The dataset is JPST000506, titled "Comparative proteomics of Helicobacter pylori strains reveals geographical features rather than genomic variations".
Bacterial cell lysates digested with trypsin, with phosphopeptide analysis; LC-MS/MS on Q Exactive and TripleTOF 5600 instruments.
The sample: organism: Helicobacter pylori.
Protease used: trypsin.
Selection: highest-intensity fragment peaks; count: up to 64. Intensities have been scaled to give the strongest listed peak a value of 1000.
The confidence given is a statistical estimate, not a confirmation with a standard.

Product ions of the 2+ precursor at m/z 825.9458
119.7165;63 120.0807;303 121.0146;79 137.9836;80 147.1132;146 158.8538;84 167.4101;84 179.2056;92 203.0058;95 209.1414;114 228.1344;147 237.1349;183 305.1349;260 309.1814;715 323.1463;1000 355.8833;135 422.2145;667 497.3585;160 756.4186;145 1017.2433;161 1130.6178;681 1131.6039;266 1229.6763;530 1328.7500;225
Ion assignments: 147.1132 -> y1 | 1130.6178 -> y10 | 1229.6763 -> y11 | 1328.7500 -> y12 | 323.1463 -> b3 | 422.2145 -> b4 | 305.1349 -> b3-18 | 209.1414 -> internal HV-28 | 228.1344 -> internal NI | 237.1349 -> internal HV
Match: NAHVVALEESNINLK
Probability correct: 0.90
Lower-ranked matches: none
Mods: none; Monoisotopic mass: 1649.8737 Da; Error: +2.0 ppm; Backbone bonds with an ion: 4 of 14; Protein: Flavin prenyltransferase UbiX (ubiX, O26011); Protein's organism: Helicobacter pylori; Neutral mass: 1649.877 Da; Order not fixed by the main ion series: N1-H3, A6-L14